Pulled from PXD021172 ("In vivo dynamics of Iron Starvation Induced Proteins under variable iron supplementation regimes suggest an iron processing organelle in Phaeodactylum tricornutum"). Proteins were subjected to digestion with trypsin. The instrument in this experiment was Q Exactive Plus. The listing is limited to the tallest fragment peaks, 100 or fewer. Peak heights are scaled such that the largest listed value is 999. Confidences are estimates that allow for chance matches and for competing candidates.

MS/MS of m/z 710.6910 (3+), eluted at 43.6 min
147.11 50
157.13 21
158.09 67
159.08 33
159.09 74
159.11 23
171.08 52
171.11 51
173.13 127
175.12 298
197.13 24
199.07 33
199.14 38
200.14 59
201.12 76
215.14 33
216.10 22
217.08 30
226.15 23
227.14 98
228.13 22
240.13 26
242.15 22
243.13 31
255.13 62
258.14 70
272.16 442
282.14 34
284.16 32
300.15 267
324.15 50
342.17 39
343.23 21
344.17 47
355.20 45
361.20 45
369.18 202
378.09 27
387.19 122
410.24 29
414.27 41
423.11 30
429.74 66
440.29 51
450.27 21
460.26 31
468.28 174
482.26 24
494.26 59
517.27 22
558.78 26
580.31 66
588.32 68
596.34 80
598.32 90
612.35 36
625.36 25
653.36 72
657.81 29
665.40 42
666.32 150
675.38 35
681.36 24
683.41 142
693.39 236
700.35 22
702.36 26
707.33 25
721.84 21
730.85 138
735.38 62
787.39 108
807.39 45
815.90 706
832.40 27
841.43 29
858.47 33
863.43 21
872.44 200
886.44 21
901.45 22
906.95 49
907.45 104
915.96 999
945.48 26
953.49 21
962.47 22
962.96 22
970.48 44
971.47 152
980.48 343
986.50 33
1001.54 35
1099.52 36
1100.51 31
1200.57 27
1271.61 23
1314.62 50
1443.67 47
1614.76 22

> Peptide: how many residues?
17 residues.

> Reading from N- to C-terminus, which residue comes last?
That is arginine (R).

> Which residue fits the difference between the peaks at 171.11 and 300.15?
Spacing 129.04 -> glutamate (E), residue mass 129.04.

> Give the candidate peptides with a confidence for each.
[Carbamidomethyl]-LESIGLENTEENRQVWR
ID confidence: 0.85

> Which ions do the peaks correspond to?
mz,ion
158.09,y1-NH3
159.09,imm W
171.11,b1
173.13,int(SI-CO)
175.12,y1
199.07,int(ES-H2O)
200.14,int(QV-CO)
201.12,int(SI)
215.14,int(LE-CO)
216.10,int(NT)
217.08,int(ES)
228.13,int(QV)
240.13,int(SIG-H2O)
243.13,int(LE)
258.14,int(SIG)
272.16,a2
282.14,b2-H2O
300.15,b2
344.17,y2-NH3
361.20,y2
369.18,b3-H2O
387.19,b3
429.74,y6^2+
460.26,y3
482.26,b4-H2O
494.26,y7^2+
558.78,y8^2+
588.32,y4
657.81,y10-NH3^2+
666.32,y10^2+
721.84,y11-H2O^2+
730.85,y11^2+
787.39,y12^2+
807.39,y13-NH3^2+
815.90,y13^2+
841.43,y6-NH3
858.47,y6
863.43,y14-H2O^2+
872.44,y14^2+
906.95,y15-H2O^2+
907.45,y15-NH3^2+
915.96,y15^2+
970.48,y7-NH3
971.47,y16-H2O^2+
980.48,y16^2+
1099.52,y8-NH3
1200.57,y9-NH3
1314.62,y10-NH3

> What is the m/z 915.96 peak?
The ion y15^2+ accounts for m/z 915.96: the last 15 residues (SIGLENTEENRQVWR), charge 2+.